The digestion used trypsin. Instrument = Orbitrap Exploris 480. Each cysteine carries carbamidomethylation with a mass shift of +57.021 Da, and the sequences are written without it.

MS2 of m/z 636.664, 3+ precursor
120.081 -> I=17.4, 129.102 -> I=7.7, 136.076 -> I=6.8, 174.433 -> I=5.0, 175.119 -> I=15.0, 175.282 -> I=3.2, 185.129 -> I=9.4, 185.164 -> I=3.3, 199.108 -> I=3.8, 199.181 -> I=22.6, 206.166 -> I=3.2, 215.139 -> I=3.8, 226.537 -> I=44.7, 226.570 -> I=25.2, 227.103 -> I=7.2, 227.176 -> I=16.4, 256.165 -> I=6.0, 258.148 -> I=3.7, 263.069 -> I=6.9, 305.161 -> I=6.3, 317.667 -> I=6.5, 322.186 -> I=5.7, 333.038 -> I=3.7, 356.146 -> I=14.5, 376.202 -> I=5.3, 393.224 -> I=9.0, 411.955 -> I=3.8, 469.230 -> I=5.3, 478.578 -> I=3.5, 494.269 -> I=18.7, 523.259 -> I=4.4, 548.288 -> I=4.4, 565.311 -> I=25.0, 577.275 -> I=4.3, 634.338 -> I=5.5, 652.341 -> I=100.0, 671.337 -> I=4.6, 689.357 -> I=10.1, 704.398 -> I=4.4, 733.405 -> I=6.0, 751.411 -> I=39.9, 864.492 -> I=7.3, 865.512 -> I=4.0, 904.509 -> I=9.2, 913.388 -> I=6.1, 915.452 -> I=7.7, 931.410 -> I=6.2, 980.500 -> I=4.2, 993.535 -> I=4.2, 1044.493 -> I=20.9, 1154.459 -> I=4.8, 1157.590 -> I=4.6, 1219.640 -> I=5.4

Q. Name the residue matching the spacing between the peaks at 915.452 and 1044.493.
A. The residue mass of glutamate (E) is 129.043, which matches the gap of 129.041.

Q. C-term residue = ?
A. The residue is arginine (R).

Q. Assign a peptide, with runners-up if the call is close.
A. LIVDM[Oxidation]TPEELVSATAFR (99%)

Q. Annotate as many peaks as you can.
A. 175.119 = y1; 322.186 = y2; 393.224 = y3; 494.269 = y4; 565.311 = y5; 652.341 = y6; 751.411 = y7; 864.492 = y8; 993.535 = y9; 1219.640 = y11; 227.176 = b2; 689.357 = b6; 915.452 = b8; 1044.493 = b9; 1157.590 = b10; 305.161 = y2-17; 548.288 = y5-17; 634.338 = y6-18; 317.667 = y6-18(2+); 733.405 = y7-18; 671.337 = b6-18; 980.500 = b9-64; 199.181 = a2; 199.108 = int. TP; 227.103 = int. PE; 263.069 = int. DM[Oxidation]; 356.146 = int. PEE; 469.230 = int. PEEL; 120.081 = Imm-F

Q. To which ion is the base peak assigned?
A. m/z 652.341 is assigned as y6, that is, the last 6 residues (SATAFR), charge 1+.